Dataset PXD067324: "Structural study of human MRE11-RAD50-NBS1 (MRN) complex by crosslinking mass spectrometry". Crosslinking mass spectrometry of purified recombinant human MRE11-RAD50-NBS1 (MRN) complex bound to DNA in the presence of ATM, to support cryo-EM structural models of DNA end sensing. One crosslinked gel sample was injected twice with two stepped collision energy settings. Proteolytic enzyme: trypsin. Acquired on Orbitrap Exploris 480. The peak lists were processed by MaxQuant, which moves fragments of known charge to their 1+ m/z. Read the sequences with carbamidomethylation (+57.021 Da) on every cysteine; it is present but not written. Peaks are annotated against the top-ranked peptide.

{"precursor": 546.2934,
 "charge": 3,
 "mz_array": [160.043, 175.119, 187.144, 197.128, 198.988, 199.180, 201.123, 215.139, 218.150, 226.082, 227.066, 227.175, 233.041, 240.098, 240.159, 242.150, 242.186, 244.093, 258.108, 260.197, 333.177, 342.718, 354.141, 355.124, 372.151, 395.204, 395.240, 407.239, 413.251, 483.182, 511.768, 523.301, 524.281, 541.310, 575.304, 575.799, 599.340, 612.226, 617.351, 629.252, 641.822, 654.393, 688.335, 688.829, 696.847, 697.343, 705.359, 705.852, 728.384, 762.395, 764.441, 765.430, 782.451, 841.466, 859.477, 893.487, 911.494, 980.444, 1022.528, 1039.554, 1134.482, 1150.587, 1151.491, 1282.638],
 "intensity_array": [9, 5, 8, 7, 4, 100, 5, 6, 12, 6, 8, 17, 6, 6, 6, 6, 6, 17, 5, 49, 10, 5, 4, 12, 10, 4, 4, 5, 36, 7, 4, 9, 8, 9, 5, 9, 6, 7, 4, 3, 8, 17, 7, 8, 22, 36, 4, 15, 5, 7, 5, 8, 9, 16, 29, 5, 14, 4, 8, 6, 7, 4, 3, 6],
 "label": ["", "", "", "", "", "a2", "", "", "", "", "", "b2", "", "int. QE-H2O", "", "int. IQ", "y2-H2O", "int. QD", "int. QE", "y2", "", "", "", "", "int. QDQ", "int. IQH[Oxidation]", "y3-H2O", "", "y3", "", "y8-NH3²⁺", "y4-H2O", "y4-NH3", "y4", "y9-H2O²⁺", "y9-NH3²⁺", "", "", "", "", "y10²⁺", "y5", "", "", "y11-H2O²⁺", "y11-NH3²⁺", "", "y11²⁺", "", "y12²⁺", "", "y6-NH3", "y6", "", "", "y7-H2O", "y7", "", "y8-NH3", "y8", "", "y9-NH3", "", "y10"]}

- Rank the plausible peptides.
  LIQDQQEQIQH[Oxidation]LK
Certainty: 90%